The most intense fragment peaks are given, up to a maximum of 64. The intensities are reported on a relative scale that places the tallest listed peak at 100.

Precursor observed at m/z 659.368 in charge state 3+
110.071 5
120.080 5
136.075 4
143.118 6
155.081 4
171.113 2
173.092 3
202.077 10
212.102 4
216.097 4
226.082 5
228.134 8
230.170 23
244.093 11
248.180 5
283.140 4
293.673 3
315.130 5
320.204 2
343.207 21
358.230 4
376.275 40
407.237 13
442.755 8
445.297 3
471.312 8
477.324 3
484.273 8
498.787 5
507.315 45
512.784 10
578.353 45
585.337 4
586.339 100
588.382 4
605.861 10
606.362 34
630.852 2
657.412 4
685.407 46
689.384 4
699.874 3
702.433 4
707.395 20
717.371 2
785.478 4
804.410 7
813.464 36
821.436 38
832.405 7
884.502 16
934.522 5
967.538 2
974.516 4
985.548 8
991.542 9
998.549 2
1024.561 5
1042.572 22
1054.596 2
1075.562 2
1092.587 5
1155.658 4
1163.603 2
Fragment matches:
376.28 → y1+
507.32 → y2+
578.35 → y3+
707.40 → y4+
821.44 → y5+
934.52 → y6+
991.54 → y7+
1092.59 → y8+
358.23 → b2+
471.31 → b3+
586.34 → b4+
685.41 → b5+
813.46 → b6+
884.50 → b7+
985.55 → b8+
1042.57 → b9+
1155.66 → b10+
689.38 → y4-H2O+
804.41 → y5-NH3+
974.52 → y7-NH3+
1075.56 → y8-NH3+
967.54 → b8-H2O+
1024.56 → b9-H2O+
657.41 → a5+
143.12 → internal GI-CO
155.08 → internal AT-H2O
171.11 → internal GI
173.09 → internal AT
216.10 → internal NE-CO
226.08 → internal NE-H2O
228.13 → internal VQ
244.09 → internal NE
315.13 → internal NEA
230.17 → whole tag
Candidates:
* [+229.1629]-GALDVQATGINEAMK[+229.1629] | 0.99
Modified residues: a TMT 6/10/11-plex tag on the N-terminus and a TMT 6/10/11-plex tag on K15; Calculated monoisotopic mass: 1975.0814 Da; Matched intensity: 74%; Bonds covered: 13 of 14; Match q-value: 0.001; Observed mass: 1975.082 Da

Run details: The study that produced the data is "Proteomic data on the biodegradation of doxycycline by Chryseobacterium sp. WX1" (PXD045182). The origin of the sample is Chryseobacterium sp. P567. Sample details: strain: WX1; material: cells; time: 24 h; medium: doxycycline degradation medium. The sample was digested using trypsin. These are HCD spectra acquired on Orbitrap Exploris 480.